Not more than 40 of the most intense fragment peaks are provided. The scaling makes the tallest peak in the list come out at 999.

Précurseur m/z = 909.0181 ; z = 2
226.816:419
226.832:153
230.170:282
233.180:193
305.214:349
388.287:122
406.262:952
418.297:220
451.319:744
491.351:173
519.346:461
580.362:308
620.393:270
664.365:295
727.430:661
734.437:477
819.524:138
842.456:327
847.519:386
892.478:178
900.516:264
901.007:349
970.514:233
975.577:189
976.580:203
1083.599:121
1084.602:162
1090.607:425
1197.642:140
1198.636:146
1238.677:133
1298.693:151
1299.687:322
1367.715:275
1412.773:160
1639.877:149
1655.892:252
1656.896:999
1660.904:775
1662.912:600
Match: (tmtpro)-TITNLQDFEK(tmtpro)
Match confidence: very strong
Formula: C69[13C]14H135N15[15N]4O25
Theoretical neutral mass: 1816.0228 Da
Intensity explained: 53%
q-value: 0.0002
Species: Bdellovibrio bacteriovorus
Neutral mass: 1816.022 Da
Assignments:
226.816:419 ?
226.832:153 ?
230.170:282 ?
233.180:193 ?
305.214:349 whole tag
388.287:122 ?
406.262:952 b(1)
418.297:220 ?
451.319:744 y(1)
491.351:173 a(2)
519.346:461 b(2)
580.362:308 y(2)
620.393:270 b(3)
664.365:295 ?
727.430:661 y(3)
734.437:477 b(4)
819.524:138 a(5)
842.456:327 y(4)
847.519:386 b(5)
892.478:178 ?
900.516:264 ?
901.007:349 ?
970.514:233 y(5)
975.577:189 b(6)
976.580:203 b(6) iso1
1083.599:121 y(6)
1084.602:162 y(6) iso1
1090.607:425 b(7)
1197.642:140 y(7)
1198.636:146 y(7) iso1
1238.677:133 ?
1298.693:151 y(8)
1299.687:322 ?
1367.715:275 ?
1412.773:160 ?
1639.877:149 ?
1655.892:252 ?
1656.896:999 ?
1660.904:775 ?
1662.912:600 ?

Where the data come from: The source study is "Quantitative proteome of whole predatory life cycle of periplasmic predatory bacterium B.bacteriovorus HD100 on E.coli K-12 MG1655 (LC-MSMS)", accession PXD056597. Taxon: Bdellovibrio bacteriovorus HD100. Conditions of this sample: strain: HD100 and K-12 MG1655; material: cell pellet; genotype: wild type; medium: Ca/HEPES buffer. Protein cleavage by trypsin. For these measurements the instrument was Orbitrap Fusion Lumos.